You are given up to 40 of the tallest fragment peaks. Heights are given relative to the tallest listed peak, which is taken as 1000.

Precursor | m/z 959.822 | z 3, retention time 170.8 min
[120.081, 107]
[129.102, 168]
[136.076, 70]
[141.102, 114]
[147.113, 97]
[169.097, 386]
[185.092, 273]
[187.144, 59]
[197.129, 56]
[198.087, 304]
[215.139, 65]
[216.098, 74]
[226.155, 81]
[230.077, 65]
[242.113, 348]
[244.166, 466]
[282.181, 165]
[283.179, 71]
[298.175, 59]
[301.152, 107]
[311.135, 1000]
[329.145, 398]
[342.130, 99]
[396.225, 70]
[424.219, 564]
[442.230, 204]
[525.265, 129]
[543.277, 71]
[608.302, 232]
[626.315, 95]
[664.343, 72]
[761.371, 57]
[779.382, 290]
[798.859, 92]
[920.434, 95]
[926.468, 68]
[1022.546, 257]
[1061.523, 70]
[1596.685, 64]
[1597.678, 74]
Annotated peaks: {"y1 +K": 147.113, "y2 +P": 244.166, "y9": 1022.546, "y18++": 920.434, "b2 +(ac)-AA": 185.092, "b3 +G": 242.113, "b4 +S": 329.145, "b5 +I": 442.230, "b6 +T": 543.277, "y1-H2O": 129.102, "y2-H2O": 226.155, "b4-H2O": 311.135, "b5-H2O": 424.219, "b6-H2O": 525.265, "b7-H2O": 626.315, "a4": 301.152, "internal-PA-CO": 141.102, "internal-PA": 169.097, "internal-IT-CO": 187.144, "internal-IT-H2O": 197.129, "internal-AGS-H2O": 198.087, "internal-IT": 215.139, "internal-AGS": 216.098, "internal-DGG": 230.077, "internal-LPA": 282.181, "internal-PED": 342.130, "immonium F": 120.081}
Putative peptide: (ac)-AAGSITTLPALPEDGGSGAFPPGHFKDPK
Probability: 90%
Could also be: -
Molecular formula: C130H197N33O41
Bonds covered: 9 of 28
Source protein: Fibroblast growth factor 2 (FGF2, P09038)
Protein positions: 135-163
Protein's organism: Homo sapiens
Neutral mass: 2876.444 Da

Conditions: The material is from Homo sapiens. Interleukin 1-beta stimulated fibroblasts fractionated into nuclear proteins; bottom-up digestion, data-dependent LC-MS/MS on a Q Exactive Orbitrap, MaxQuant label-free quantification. Experimental condition: material: fibroblast cells; treatment: interleukin 1-beta; extract: nuclear protein fraction; method: data-dependent LC-MS/MS, Q Exactive, label-free. Precursors were fragmented using HCD.